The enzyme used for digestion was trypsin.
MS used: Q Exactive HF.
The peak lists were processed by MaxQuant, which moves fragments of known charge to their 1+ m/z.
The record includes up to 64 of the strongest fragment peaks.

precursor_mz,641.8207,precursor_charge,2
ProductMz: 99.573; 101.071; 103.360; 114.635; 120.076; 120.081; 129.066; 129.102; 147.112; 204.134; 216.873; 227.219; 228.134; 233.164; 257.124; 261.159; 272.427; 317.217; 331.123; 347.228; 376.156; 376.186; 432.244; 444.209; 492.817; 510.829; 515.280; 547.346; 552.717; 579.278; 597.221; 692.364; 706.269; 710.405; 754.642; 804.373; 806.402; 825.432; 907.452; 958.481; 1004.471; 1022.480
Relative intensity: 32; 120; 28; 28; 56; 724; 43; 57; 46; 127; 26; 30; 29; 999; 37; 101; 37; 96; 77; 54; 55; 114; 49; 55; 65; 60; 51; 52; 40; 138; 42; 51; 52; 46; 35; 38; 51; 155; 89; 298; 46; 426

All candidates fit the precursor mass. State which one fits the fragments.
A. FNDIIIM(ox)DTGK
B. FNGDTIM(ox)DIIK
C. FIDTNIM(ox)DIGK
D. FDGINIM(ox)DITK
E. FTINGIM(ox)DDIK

Select C (FIDTNIM(ox)DIGK). Matched b and y ions: 2 for A, 1 for B, 11 for C, 1 for D and 1 for E.

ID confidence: very high, 99%
Matched peaks: 120.081 immonium F | 129.102 y1-18 | 147.112 y1 | 204.134 y2 | 228.134 NI internal | 233.164 a2 | 261.159 b2 | 317.217 y3 | 331.123 DTN internal | 376.156 IM(ox)D internal | 376.186 b3 | 432.244 y4 | 444.209 IDTN internal | 515.280 y5-64 | 579.278 y5 | 692.364 y6 | 806.402 y7 | 907.452 y8 | 958.481 y9-64 | 1004.471 y9-18 | 1022.480 y9